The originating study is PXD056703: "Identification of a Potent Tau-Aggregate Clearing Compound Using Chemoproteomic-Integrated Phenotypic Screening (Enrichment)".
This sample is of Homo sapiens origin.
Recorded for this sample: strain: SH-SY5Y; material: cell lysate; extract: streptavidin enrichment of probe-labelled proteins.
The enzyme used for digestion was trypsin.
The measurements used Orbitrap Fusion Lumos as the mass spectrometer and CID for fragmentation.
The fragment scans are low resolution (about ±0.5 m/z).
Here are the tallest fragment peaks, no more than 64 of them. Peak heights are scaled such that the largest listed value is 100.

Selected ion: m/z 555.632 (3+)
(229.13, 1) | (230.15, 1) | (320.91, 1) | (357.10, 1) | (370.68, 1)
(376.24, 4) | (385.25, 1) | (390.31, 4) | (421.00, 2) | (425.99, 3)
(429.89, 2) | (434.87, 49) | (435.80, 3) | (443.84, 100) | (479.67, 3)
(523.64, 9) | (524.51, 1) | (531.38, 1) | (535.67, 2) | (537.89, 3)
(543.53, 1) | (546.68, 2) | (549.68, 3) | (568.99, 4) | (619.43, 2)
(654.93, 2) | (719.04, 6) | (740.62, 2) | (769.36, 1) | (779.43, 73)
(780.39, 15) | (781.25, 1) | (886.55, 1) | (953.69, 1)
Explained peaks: {"y_7": 779.43, "y_7++": 390.31, "y_8++ +K[+229.1629]": 568.99, "y_9++ +T": 619.43, "y_10++ +A": 654.93, "y_11++ +Q": 719.04, "y_11+++": 479.67, "b_6": 886.55, "b_6++": 443.84, "b_8++ +PS": 535.67, "b_6-H2O++": 434.87, "precursor-H2O+++": 549.68, "y_7 iso1": 780.39}
Peptide: VEQATK[+229.1629]PSFESGR, 0.99
Share of listed intensity explained: 86%
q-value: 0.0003
Source protein: RNA-binding motif protein, X chromosome (RBMX, P38159)
Species: Homo sapiens
Observed mass: 1663.874 Da
Stretches of unproven order: V1-E2, P7-S8, F9-R13